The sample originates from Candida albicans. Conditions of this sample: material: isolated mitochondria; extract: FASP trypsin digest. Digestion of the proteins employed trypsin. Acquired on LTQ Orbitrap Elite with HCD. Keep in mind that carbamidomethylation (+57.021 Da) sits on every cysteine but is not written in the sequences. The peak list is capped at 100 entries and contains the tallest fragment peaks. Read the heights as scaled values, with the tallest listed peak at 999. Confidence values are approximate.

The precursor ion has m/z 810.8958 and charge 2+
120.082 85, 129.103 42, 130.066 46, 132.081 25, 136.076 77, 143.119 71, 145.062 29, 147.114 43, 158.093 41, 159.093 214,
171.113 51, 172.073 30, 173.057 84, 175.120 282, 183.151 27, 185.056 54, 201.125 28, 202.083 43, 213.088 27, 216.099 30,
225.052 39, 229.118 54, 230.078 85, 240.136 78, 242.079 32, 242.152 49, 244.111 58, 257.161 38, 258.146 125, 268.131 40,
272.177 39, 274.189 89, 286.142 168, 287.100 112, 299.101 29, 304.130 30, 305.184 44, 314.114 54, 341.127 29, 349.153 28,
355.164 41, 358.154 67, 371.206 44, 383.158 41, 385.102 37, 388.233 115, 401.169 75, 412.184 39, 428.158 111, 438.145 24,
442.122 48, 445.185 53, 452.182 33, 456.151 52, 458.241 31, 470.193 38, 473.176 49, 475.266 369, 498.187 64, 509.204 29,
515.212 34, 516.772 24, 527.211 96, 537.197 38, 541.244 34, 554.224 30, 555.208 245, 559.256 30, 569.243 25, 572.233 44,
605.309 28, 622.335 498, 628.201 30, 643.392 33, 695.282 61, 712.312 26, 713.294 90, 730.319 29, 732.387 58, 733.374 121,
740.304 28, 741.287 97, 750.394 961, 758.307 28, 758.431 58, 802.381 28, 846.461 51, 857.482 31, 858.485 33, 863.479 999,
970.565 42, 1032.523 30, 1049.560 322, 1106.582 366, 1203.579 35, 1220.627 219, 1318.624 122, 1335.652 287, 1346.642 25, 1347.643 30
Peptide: DGIDNGWIQFSNVR
Confidence in the match: almost certain
Chemical formula: C71H105N21O23
Monoisotopic mass: 1619.7692 Da
Error: +4.8 ppm
Explained intensity: 77%
Bonds covered: 12 of 13
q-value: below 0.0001
Observed mass: 1619.777 Da
Stretches of unproven order: D1-G2
Peak annotations: 120.082 is imm F; 143.119 is int. GI-CO; 145.062 is a2; 158.093 is y1-NH3; 159.093 is imm W; 171.113 is int. GI; 172.073 is int. NG; 173.057 is b2; 175.120 is y1; 201.125 is int. ID-CO; 202.083 is int. SN; 229.118 is int. ID; 230.078 is int. DN; 242.152 is int. IQ; 244.111 is int. GW; 257.161 is y2-NH3; 258.146 is a3; 268.131 is b3-H2O; 274.189 is y2; 286.142 is b3; 287.100 is int. DNG; 349.153 is int. FSN; 358.154 is int. NGW; 371.206 is y3-NH3; 383.158 is b4-H2O; 388.233 is y3; 401.169 is b4; 458.241 is y4-NH3; 475.266 is y4; 498.187 is b5-NH3; 515.212 is b5; 516.772 is y8-NH3++; 554.224 is b6-H2O; 555.208 is b6-NH3; 572.233 is b6; 605.309 is y5-NH3; 622.335 is y5; 732.387 is y6-H2O; 733.374 is y6-NH3; 740.304 is b7-H2O; 741.287 is b7-NH3; 750.394 is y6; 802.381 is prec-NH3++; 863.479 is y7; 1049.560 is y8; 1106.582 is y9; 1220.627 is y10; 1318.624 is y11-NH3; 1335.652 is y11